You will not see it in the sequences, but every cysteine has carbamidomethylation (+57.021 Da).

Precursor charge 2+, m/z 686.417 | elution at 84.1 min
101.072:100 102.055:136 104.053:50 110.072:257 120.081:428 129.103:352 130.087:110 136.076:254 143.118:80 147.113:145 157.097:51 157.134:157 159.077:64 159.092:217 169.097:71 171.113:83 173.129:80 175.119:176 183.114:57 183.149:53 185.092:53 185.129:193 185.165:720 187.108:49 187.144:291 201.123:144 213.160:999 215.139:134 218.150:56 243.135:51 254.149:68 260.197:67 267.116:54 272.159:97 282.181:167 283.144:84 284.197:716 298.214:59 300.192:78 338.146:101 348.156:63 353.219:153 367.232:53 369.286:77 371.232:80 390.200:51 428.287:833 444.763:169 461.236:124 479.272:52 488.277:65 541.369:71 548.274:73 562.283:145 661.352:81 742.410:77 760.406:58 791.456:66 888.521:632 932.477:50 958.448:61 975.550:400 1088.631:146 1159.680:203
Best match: VLALSPSYLPALK
Reliability: very high, 99%
Lower-ranked matches: -
Modified residues: none
Calculated mass: 1370.8173 Da
Bonds covered: 8 of 12
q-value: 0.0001
Fragment assignments: 213.160 = b2; 428.287 = y4; 185.165 = a2; 284.197 = b3; 888.521 = y8; 975.550 = y9; 129.103 = y1-H2O; 136.076 = immonium Y; 1159.680 = y11; 185.129 = int. LA; 444.763 = y8++; 282.181 = int. LPA; 157.134 = int. LA-CO; 1088.631 = y10; 147.113 = y1; 201.123 = int. LS; 461.236 = int. PSYL; 130.087 = y1-NH3; 272.159 = int. ALS; 173.129 = int. LS-CO; 169.097 = int. PA; 541.369 = y5; 254.149 = int. ALS-H2O; 260.197 = y2; 488.277 = y9++; 348.156 = int. PSY; 298.214 = int. LAL; 183.114 = int. LS-H2O; 185.092 = int. SP; 479.272 = y9-H2O++; 157.097 = int. SP-CO

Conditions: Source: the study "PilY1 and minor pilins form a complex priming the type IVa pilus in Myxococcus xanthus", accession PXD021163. The specimen is from Myxococcus xanthus DK 1622. Sample details: strain: DK1622 derivative. Protease: trypsin. Instrument used: Q Exactive.